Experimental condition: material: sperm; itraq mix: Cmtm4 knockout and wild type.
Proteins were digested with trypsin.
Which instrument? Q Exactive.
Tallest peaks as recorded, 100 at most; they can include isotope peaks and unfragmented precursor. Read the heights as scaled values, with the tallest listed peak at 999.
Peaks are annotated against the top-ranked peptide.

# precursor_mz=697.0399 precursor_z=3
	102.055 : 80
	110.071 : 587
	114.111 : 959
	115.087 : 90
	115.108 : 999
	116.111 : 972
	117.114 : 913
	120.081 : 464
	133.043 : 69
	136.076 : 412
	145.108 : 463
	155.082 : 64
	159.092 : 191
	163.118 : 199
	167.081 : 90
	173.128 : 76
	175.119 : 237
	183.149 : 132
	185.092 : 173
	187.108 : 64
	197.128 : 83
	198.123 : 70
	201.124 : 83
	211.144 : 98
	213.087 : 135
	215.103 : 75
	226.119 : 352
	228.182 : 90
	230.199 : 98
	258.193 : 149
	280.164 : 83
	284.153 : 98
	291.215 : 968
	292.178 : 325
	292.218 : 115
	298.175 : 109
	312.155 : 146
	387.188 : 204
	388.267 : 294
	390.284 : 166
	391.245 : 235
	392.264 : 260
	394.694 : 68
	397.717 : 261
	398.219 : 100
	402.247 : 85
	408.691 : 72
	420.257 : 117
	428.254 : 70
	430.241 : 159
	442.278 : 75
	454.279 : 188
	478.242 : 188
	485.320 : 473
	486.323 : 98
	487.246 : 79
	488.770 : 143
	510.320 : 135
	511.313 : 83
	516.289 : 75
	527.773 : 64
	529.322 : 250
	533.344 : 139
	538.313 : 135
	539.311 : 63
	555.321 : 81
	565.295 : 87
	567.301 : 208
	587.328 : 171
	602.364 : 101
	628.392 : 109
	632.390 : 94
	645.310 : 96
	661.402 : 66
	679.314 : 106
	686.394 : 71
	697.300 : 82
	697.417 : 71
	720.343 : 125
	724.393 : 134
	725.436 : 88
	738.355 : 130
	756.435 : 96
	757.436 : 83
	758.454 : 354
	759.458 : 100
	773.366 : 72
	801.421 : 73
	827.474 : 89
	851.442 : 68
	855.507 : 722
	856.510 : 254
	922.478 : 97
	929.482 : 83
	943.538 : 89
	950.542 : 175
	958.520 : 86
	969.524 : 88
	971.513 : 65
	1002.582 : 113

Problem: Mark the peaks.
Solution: imm E (102.06), imm H (110.07), tag reporter (114.11), tag reporter (115.11), tag reporter (116.11), tag reporter (117.11), imm F (120.08), cleaved tag (145.11), a(1) (230.20), b(1) (258.19), int PSI-18 (280.16), y(1) (291.22), y(1) iso1 (292.22), int PSI (298.18), y(2) (392.26), b(3) (442.28), y(3)-18 (511.31), y(3) (529.32), y(4) (628.39), b(8) (971.51)

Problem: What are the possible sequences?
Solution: (+144.10)-LPSIVDSDVDFEVHTK(+144.10)
Certainty: 99%
Other candidates: -

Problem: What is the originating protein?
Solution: Cilia- and flagella-associated protein 57 (Cfap57, Q9D180), residues 1234 to 1249.

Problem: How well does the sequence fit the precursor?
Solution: The calculated m/z equals 697.0400; accordingly, the error equals -0.2 ppm.